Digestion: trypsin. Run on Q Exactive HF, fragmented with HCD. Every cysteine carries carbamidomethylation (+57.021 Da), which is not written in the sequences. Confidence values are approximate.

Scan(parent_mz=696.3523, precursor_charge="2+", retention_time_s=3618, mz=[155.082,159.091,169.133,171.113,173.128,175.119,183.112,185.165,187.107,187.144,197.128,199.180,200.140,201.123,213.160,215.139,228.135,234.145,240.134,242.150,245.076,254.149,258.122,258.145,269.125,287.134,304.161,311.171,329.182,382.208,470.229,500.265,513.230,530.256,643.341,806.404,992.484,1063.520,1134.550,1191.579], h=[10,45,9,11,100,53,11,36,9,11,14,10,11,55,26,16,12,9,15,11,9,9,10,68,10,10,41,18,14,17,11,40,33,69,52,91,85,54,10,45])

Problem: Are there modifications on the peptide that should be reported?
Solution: None.

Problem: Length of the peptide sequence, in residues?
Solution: It contains 12 residues.

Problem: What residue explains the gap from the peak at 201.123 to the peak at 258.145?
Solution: The distance between the peaks is 57.022, which fits the residue mass of glycine (G), 57.021.

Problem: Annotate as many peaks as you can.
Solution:
a2	173.128
y6	806.404
y7	992.484
y4	530.256
b3	258.145
b2	201.123
y8	1063.520
y1	175.119
y5	643.341
immonium W	159.091
y10	1191.579
y2	304.161
y4-NH3	513.230
b4-H2O	311.171
b5-H2O	382.208
b3-H2O	240.134
b4	329.182
internal LG	171.113
b2-H2O	183.112
internal LGA	242.150
y9	1134.550
internal AW	258.122
y2-NH3	287.134

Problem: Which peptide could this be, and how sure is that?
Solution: SLGAAWYLPEER (high)

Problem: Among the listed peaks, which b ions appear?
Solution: b2, b3 and b4.

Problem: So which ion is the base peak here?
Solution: mz=173.128; ion=a2; description=the first 2 residues (SL), charge 1+, minus CO

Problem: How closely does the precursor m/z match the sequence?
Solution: Referenced to the computed m/z of 696.3513, the error is +1.4 ppm.

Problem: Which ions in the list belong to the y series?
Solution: y1, y2, y4, y5, y6, y7, y8, y9 and y10.